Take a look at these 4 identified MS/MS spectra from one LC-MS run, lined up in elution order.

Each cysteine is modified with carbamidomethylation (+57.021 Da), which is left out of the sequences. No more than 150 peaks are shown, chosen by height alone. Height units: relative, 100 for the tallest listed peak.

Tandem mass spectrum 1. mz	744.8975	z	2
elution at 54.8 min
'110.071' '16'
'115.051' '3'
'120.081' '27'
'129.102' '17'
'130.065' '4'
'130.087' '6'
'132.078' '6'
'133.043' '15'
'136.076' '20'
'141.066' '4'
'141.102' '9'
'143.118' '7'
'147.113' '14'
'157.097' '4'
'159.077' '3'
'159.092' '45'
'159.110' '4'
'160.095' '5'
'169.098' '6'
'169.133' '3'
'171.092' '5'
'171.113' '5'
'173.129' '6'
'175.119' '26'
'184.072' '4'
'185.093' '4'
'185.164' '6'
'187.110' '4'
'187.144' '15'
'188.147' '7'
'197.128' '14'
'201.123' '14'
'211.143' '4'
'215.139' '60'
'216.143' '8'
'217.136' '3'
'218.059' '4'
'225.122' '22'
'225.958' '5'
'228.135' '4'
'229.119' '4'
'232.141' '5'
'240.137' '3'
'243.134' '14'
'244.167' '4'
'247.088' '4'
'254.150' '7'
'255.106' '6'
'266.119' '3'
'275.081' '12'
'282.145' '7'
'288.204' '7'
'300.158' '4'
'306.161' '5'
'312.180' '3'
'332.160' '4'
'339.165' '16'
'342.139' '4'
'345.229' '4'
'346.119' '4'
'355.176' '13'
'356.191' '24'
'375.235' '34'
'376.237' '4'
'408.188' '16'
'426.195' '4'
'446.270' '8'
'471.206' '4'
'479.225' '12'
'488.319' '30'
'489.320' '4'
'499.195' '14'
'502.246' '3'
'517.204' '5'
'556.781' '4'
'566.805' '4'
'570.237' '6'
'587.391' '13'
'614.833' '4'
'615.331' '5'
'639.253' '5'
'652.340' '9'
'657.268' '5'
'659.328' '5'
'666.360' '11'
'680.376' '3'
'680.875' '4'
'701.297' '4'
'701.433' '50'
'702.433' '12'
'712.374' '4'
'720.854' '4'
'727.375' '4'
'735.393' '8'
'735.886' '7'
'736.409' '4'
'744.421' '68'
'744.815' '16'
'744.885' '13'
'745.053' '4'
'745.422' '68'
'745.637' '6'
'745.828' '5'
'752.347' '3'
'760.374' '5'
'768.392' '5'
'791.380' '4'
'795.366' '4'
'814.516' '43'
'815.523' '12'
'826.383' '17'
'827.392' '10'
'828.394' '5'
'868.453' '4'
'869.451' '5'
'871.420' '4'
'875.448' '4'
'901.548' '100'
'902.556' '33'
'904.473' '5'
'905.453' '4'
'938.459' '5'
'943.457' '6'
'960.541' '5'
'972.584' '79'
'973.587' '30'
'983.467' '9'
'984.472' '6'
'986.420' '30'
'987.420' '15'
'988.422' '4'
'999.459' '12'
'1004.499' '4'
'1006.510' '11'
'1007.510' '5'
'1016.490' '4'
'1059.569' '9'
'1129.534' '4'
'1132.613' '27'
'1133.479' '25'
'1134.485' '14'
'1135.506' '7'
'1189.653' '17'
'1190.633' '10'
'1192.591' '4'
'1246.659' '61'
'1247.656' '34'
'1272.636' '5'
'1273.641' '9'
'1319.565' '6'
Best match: ELGGCASLNVLSLR
Estimated probability: 0.99
Runners-up: nothing close
Modifications: only the fixed ones
Calculated mass: 1487.7766 Da
Assigned peaks: 115.051 internal GG, 133.043 imm. C(cam), 141.066 internal AS-H2O, 143.118 internal LG-CO, 159.077 internal AS, 171.113 internal LG, 173.129 internal SL-CO, 175.119 y_1, 201.123 internal SL, 215.139 a_2, 216.143 a_2 13C, 218.059 internal GC, 225.122 b_2-H2O, 228.135 internal LN, 243.134 b_2, 275.081 internal GGC, 282.145 b_3-H2O, 288.204 y_2, 300.158 b_3, 339.165 b_4-H2O, 346.119 internal GGCA, 375.235 y_3, 376.237 y_3 13C, 488.319 y_4, 489.320 y_4 13C, 499.195 b_5-H2O, 517.204 b_5, 566.805 y_10(2+), 570.237 b_6-H2O, 587.391 y_5, 614.833 y_12-H2O(2+), 615.331 y_12-H2O(2+) 13C, 657.268 b_7-H2O, 680.376 y_13(2+), 680.875 y_13(2+) 13C, 701.433 y_6, 702.433 y_6 13C, 735.886 parent-H2O(2+), 814.516 y_7, 815.523 y_7 13C, 901.548 y_8, 902.556 y_8 13C, 972.584 y_9, 973.587 y_9 13C, 983.467 b_10-H2O, 984.472 b_10-H2O 13C, 1132.613 y_10, 1246.659 y_12, 1247.656 y_12 13C

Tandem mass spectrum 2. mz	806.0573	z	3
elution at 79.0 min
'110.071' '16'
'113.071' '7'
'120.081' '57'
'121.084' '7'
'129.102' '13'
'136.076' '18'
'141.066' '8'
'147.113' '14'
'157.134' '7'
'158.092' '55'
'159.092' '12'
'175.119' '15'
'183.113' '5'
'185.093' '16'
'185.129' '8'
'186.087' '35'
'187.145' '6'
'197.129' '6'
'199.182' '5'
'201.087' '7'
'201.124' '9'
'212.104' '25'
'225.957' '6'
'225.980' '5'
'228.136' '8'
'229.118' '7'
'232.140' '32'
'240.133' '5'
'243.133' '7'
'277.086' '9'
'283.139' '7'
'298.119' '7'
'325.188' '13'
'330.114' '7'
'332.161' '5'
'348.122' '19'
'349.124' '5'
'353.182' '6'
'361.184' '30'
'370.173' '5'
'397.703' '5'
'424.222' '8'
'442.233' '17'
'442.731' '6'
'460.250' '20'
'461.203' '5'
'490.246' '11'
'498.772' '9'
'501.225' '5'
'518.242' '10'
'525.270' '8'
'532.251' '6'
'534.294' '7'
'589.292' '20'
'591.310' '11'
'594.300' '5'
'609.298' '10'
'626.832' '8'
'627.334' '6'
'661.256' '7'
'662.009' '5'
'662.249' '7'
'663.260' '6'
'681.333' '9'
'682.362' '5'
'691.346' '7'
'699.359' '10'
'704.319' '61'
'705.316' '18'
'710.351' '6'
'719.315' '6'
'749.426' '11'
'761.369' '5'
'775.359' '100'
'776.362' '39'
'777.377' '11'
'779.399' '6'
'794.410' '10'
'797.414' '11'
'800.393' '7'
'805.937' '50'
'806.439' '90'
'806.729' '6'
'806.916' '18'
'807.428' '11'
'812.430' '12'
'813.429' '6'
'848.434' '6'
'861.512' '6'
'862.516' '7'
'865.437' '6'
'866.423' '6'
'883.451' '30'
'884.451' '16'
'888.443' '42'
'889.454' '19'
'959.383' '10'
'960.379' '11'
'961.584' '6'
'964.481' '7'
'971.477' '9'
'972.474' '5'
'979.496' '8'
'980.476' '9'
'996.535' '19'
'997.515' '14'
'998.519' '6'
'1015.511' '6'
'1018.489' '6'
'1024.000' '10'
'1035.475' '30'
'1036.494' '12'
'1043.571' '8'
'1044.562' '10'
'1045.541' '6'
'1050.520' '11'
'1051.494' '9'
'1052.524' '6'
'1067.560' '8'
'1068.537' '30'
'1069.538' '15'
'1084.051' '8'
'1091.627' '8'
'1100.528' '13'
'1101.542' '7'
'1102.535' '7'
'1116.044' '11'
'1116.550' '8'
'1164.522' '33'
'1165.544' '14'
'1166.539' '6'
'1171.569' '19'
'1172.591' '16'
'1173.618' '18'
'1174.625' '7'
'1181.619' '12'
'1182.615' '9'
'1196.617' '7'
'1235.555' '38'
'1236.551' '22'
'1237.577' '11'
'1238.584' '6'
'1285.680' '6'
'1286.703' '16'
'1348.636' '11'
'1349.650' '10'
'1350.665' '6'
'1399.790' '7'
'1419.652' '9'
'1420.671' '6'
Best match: NAPSPAATSSLAIAEM[+15.9949]IADEVEGR
Estimated probability: 0.99
Runners-up: nothing close
Modifications: oxidation on M16
Calculated mass: 2415.1588 Da
Assigned peaks: 157.134 internal LA-CO, 158.092 a_2, 175.119 y_1, 183.113 internal SL-H2O, 185.093 internal PS, 185.129 internal LA, 186.087 b_2, 201.087 internal AE, 201.124 internal SL, 229.118 internal EV, 232.140 y_2, 240.133 internal PAA, 277.086 internal EM[+15.9949], 283.139 b_3, 330.114 internal AEM[+15.9949]-H2O, 332.161 internal M[+15.9949]IA, 348.122 internal AEM[+15.9949], 349.124 internal AEM[+15.9949] 13C, 353.182 internal APSP, 361.184 y_3, 370.173 b_4, 460.250 y_4, 461.203 internal IAEM[+15.9949], 518.242 y_9(2+), 525.270 internal PSPAAT, 589.292 y_5, 609.298 b_7, 704.319 y_6, 705.316 y_6 13C, 710.351 b_8, 775.359 y_7, 776.362 y_7 13C, 800.393 parent-NH3(3+), 888.443 y_8, 889.454 y_8 13C, 971.477 y_9-CH4SO, 972.474 y_9-CH4SO 13C, 980.476 b_11-NH3, 1024.000 y_20(2+), 1035.475 y_9, 1050.520 b_12-H2O, 1051.494 b_12-NH3, 1068.537 b_12, 1069.538 b_12 13C, 1084.051 y_22-CH4SO(2+), 1116.044 y_22(2+), 1116.550 y_22(2+) 13C, 1164.522 y_10, 1181.619 b_13, 1182.615 b_13 13C, 1235.555 y_11, 1236.551 y_11 13C, 1348.636 y_12, 1349.650 y_12 13C, 1350.665 y_12 13C2

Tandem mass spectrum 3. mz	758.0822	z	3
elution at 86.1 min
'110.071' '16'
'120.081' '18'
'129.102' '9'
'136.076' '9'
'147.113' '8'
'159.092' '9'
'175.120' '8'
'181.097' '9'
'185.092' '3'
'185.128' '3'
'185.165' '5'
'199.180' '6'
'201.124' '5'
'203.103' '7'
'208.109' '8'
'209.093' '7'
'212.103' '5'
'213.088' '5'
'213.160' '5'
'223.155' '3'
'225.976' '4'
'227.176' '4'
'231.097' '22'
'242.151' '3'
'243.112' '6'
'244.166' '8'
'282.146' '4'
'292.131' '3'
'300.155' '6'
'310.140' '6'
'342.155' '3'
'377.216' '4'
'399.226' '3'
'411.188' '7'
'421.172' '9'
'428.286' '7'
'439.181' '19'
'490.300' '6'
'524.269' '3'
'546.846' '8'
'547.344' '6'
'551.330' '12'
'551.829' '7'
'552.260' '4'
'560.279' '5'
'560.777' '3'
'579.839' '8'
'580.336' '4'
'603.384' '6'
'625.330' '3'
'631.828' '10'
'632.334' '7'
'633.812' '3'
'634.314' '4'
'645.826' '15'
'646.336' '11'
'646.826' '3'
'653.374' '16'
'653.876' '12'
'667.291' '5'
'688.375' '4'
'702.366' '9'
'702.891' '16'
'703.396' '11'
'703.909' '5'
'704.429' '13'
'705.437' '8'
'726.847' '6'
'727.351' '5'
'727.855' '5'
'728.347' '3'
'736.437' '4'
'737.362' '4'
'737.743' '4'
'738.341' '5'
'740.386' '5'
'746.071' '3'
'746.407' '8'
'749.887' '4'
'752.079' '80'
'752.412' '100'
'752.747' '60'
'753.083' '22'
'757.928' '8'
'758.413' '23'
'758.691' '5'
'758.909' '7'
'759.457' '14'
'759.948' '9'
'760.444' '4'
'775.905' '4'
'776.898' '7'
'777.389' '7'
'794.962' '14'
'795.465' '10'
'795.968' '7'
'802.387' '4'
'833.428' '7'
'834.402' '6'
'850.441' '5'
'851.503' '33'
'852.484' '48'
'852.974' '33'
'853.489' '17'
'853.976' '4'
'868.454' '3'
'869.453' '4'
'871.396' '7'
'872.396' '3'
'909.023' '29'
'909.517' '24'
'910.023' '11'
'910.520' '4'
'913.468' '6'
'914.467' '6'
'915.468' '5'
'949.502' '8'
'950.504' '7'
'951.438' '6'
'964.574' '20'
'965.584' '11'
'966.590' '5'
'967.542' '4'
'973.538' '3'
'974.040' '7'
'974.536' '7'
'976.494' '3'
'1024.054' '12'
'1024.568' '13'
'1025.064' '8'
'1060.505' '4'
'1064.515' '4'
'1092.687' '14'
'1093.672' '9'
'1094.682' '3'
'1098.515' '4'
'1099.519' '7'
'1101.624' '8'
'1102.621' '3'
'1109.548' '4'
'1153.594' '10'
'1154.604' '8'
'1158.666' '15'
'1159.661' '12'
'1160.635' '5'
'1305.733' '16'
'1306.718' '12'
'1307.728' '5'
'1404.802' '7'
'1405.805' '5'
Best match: QPTELDALVFGHLFTILTTR
Estimated probability: 0.99
Runners-up: nothing close
Modifications: none
Calculated mass: 2271.2263 Da
Assigned peaks: 110.071 imm. H, 120.081 imm. F, 175.120 y_1, 185.092 internal TT-H2O, 185.128 internal AL, 185.165 internal LV-CO, 199.180 internal IL-CO, 203.103 internal TT, 208.109 b_2-H2O, 209.093 b_2-NH3, 213.088 internal TE-H2O, 213.160 internal LV, 227.176 internal IL, 231.097 internal TE, 300.155 internal LDA, 310.140 b_3-NH3, 342.155 internal FGH, 377.216 y_3, 399.226 internal DALV, 439.181 b_4-NH3, 490.300 y_4, 551.330 y_9(2+), 551.829 y_9(2+) 13C, 552.260 b_5-NH3, 579.839 y_10(2+), 580.336 y_10(2+) 13C, 603.384 y_5, 645.826 b_12-H2O(2+), 653.374 y_11(2+), 653.876 y_11(2+) 13C, 667.291 b_6-NH3, 702.366 b_13-H2O(2+), 702.891 y_12(2+), 703.396 y_12(2+) 13C, 704.429 y_6, 705.437 y_6 13C, 737.362 b_7-H2O, 738.341 b_7-NH3, 752.079 parent-H2O(3+), 752.412 parent-H2O(3+) 13C, 752.747 parent-H2O(3+) 13C2, 753.083 parent-H2O(3+) 13C3, 775.905 b_14-H2O(2+), 794.962 y_14(2+), 795.465 y_14(2+) 13C, 795.968 y_14(2+) 13C2, 850.441 b_8-H2O, 851.503 y_7, 852.484 y_15(2+), 868.454 b_8, 869.453 b_8 13C, 909.023 y_16(2+), 909.517 y_16(2+) 13C, 910.023 y_16(2+) 13C2, 910.520 y_16(2+) 13C3, 949.502 b_9-H2O, 950.504 b_9-H2O 13C, 964.574 y_8, 965.584 y_8 13C, 966.590 y_8 13C2, 973.538 y_17(2+), 974.040 y_17(2+) 13C, 974.536 y_17(2+) 13C2, 1024.054 y_18(2+), 1101.624 y_9, 1102.621 y_9 13C, 1153.594 b_11-H2O, 1154.604 b_11-H2O 13C, 1158.666 y_10, 1159.661 y_10 13C, 1305.733 y_11, 1404.802 y_12, 1405.805 y_12 13C

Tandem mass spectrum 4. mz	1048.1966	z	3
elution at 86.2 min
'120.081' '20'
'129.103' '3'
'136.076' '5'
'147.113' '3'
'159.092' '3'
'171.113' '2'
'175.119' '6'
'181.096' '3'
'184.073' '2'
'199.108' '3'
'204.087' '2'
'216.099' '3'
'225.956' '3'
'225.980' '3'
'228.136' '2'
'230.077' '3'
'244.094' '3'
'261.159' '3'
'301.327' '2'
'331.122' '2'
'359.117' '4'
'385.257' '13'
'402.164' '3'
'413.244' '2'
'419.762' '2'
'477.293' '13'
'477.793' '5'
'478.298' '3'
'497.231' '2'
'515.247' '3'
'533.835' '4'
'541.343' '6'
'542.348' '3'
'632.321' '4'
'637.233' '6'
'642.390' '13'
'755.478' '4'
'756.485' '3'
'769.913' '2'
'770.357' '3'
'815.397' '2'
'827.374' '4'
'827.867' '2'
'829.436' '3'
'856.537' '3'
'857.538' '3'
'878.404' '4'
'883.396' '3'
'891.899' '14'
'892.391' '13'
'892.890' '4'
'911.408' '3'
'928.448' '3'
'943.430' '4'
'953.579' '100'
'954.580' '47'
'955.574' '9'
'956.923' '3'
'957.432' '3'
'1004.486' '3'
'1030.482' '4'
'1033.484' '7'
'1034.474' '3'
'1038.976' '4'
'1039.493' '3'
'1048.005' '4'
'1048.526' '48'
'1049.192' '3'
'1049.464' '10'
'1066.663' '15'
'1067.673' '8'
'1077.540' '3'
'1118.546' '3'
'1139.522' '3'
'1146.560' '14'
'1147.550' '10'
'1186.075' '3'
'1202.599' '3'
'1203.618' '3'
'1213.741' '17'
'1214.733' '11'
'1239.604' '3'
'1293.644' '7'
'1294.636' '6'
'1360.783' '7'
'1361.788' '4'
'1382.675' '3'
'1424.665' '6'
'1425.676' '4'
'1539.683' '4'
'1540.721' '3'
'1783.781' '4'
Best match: ADNTIFAHYIFMDNEFFLPTLTGVPLR
Estimated probability: 0.99
Runners-up: nothing close
Modifications: none
Calculated mass: 3141.5634 Da
Assigned peaks: 120.081 imm. F, 136.076 imm. Y, 171.113 internal PT-CO, 175.119 y_1, 181.096 internal PT-H2O, 199.108 internal PT, 216.099 internal NT, 230.077 internal DN, 244.094 internal NE, 261.159 internal IF, 359.117 internal DNE, 385.257 y_3, 402.164 b_4, 419.762 y_8-H2O(2+), 477.293 y_9(2+), 477.793 y_9(2+) 13C, 478.298 y_9(2+) 13C2, 497.231 b_5-H2O, 515.247 b_5, 533.835 y_10(2+), 541.343 y_5, 542.348 y_5 13C, 642.390 y_6, 755.478 y_7, 756.485 y_7 13C, 770.357 b_13(2+), 827.374 b_14(2+), 856.537 y_8, 857.538 y_8 13C, 883.396 b_15-NH3(2+), 891.899 b_15(2+), 953.579 y_9, 954.580 y_9 13C, 956.923 b_16-NH3(2+), 957.432 b_16-NH3(2+) 13C, 1033.484 b_9, 1038.976 b_17(2+), 1066.663 y_10, 1067.673 y_10 13C, 1146.560 b_10, 1213.741 y_11, 1293.644 b_11, 1360.783 y_12, 1361.788 y_12 13C, 1424.665 b_12, 1425.676 b_12 13C, 1539.683 b_13

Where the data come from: The material is from Scophthalmus maximus. Turbot were injected intraperitoneally with PBS, live Edwardsiella piscicida EIB202, or inactivated EIB202 to test how immune stimulation changes the liver lipid droplet proteome. Liver lipid droplets were isolated 48 hours after injection and analysed by label-free quantitative proteomics. Conditions of this sample: material: liver lipid droplets; time: 48 hours post-injection; treatment: PBS injection (control). Protease for the digest: trypsin. Instrument: Q Exactive HF, HCD.